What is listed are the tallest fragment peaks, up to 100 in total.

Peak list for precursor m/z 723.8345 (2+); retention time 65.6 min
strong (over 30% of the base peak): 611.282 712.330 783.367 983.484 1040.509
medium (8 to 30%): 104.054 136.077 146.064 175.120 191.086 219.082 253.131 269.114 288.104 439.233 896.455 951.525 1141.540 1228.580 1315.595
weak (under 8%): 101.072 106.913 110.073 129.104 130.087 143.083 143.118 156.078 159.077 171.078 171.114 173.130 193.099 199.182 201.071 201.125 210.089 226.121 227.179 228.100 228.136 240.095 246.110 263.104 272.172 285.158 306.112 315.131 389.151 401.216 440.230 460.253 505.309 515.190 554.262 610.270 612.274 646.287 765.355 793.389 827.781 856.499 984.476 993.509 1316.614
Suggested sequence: MSSTGSLATGDYTR
Estimated confidence: 0.99
Other candidates: n/a
Mods: none; Chemical formula: C58H95N17O24S; Mass error: +6.1 ppm; Share of listed intensity explained: 71%; Protein: Uridine 5'-monophosphate synthase (UMPS, P11172); Neutral mass: 1445.654 Da; Order not shown by the fragments: Y12-T13
Peak assignments: 175.120 [y1] | 439.233 [y3] | 554.262 [y4] | 611.282 [y5] | 712.330 [y6] | 783.367 [y7] | 896.455 [y8] | 983.484 [y9] | 1040.509 [y10] | 1141.540 [y11] | 1228.580 [y12] | 1315.595 [y13] | 219.082 [b2] | 306.112 [b3] | 765.355 [y7-H2O] | 201.071 [b2-H2O] | 288.104 [b3-H2O] | 389.151 [b4-H2O] | 646.287 [b7-H2O] | 191.086 [a2] | 159.077 [internal-TG] | 173.130 [internal-SL-CO] | 201.125 [internal-SL] | 228.100 [internal-STG-H2O] | 246.110 [internal-STG] | 104.054 [Imm-M] | 136.077 [Imm-Y]

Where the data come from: The sample was taken from Homo sapiens. Experimental condition: method: Q Exactive, LC-MS/MS. Fragmentation was done with HCD.